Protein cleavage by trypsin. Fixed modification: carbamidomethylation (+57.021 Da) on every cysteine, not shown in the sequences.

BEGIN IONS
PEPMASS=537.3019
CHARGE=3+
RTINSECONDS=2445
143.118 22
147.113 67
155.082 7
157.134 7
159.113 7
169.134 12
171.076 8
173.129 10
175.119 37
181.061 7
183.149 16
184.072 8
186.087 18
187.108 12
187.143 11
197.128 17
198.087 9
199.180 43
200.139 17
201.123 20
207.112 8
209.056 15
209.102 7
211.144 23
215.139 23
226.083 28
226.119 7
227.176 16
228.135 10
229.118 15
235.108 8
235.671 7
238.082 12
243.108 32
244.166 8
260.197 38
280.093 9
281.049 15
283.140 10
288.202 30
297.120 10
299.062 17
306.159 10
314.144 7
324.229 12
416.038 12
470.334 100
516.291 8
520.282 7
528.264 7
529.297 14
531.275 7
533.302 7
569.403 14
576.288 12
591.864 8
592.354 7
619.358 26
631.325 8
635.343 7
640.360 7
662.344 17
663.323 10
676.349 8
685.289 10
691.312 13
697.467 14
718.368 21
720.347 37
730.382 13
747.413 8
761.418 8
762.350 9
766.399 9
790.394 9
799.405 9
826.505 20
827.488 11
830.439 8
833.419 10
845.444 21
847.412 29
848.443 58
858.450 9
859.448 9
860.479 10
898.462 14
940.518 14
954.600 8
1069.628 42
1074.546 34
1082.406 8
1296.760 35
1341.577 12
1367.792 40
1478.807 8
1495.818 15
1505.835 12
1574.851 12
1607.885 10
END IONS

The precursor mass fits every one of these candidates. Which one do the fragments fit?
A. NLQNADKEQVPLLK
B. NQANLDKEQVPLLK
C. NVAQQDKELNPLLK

Answer: B

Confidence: near certain, 99%
What each peak is: 147.113 -> y1+ | 187.143 -> y3++ | 226.083 -> b2-NH3+ | 235.671 -> y4++ | 243.108 -> b2+ | 260.197 -> y2+ | 297.120 -> b3-NH3+ | 314.144 -> b3+ | 324.229 -> internal PLL | 470.334 -> y4+ | 569.403 -> y5+ | 591.864 -> y10++ | 640.360 -> y11-NH3++ | 697.467 -> y6+ | 826.505 -> y7+ | 954.600 -> y8+ | 1069.628 -> y9+ | 1296.760 -> y11+ | 1367.792 -> y12+
Likely co-fragmented peptide: LLSVEGSTLR, charge 2, m/z 537.81; its peaks: 175.119 -> y1+ | 227.176 -> b2+ | 288.202 -> y2+ | 533.302 -> y5+ | 662.344 -> y6+ | 761.418 -> y7+ | 848.443 -> y8+